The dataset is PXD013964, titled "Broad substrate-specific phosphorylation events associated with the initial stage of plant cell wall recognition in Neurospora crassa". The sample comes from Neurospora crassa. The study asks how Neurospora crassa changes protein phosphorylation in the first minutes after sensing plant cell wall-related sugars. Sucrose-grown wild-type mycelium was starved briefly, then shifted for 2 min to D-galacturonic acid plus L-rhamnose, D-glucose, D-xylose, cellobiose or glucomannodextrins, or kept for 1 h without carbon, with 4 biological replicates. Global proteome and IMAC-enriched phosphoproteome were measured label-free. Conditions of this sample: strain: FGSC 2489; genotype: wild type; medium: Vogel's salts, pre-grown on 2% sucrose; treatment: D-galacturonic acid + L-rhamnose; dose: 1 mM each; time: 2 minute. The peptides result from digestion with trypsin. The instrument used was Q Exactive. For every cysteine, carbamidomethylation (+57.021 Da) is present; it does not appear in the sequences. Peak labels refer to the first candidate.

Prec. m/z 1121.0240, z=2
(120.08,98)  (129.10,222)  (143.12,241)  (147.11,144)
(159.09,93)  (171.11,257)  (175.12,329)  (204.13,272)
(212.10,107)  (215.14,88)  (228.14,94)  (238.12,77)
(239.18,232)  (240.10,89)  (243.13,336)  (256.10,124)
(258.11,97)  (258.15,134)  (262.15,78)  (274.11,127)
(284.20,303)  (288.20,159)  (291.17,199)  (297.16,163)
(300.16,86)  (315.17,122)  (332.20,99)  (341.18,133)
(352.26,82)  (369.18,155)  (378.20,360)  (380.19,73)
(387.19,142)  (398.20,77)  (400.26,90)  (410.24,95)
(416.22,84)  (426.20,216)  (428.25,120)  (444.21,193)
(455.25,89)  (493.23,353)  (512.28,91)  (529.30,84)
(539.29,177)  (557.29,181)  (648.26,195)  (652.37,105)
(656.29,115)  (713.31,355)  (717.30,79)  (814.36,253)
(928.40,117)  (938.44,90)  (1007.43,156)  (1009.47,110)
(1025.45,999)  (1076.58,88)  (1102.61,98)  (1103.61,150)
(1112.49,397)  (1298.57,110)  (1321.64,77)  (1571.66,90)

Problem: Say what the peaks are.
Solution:
147.11: y1 +K
204.13: y2 +G
291.17: y3 +S
378.20: y4 +S
493.23: y5 +D
656.29: y6 +Y
713.31: y7 +G
814.36: y8 +T
928.40: y9 +N
1025.45: y10 +P
1112.49: y11 +S
1298.57: y12 +W
1571.66: y15 +GTD
171.11: b2 +GL
284.20: b3 +I
557.29: b6 +ESG
129.10: y1-H2O
1007.43: y10-H2O
539.29: b6-H2O
652.37: b7-H2O
143.12: a2
529.30: a6
212.10: internal PN
215.14: internal IE-CO
228.14: internal GLG
243.13: internal IE
256.10: internal ESG-H2O
258.15: internal SGL
274.11: internal ESG
315.17: internal SGLG
387.19: internal IESG
648.26: internal PNTGYD
159.09: immonium W

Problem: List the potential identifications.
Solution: GLIESGLGTDWSPNTGYDSSGK, probability 99%

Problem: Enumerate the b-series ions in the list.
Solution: b2, b3 and b6.